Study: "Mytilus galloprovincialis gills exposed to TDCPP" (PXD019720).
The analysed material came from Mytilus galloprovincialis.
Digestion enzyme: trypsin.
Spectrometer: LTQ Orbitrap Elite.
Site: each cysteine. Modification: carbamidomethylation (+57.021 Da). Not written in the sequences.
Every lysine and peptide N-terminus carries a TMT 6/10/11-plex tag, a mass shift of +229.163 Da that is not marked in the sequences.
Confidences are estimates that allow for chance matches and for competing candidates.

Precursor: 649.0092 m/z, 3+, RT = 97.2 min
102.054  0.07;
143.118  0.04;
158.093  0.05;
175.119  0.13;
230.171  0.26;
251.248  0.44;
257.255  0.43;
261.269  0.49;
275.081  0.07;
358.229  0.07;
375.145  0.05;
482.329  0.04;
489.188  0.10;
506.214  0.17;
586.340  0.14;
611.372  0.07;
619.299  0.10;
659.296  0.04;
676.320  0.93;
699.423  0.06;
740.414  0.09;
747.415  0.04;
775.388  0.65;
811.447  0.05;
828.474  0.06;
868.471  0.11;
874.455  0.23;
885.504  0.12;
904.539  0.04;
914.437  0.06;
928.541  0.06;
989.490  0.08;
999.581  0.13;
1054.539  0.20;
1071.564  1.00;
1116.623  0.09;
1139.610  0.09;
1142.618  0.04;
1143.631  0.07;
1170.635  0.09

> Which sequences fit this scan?
RLEEAGADVVGINCGR
Probability correct: 0.99

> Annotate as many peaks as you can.
b8 = 1071.564 | y6 = 676.320 | y7 = 775.388 | intact tag = 230.171 | y8 = 874.455 | b8-NH3 = 1054.539 | y4 = 506.214 | y1 = 175.119 | b6 = 885.504 | b6-NH3 = 868.471 | y5 = 619.299 | y4-NH3 = 489.188 | b9 = 1170.635 | b4-NH3 = 740.414 | y9 = 989.490 | b3-NH3 = 611.372 | immonium E = 102.054 | int(NC) = 275.081 | b5 = 828.474 | b5-NH3 = 811.447 | y1-NH3 = 158.093 | y3-NH3 = 375.145 | b2-NH3 = 482.329 | y6-NH3 = 659.296

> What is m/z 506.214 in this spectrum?
mz=506.214; ion=y4; description=the last 4 residues (NCGR), charge 1+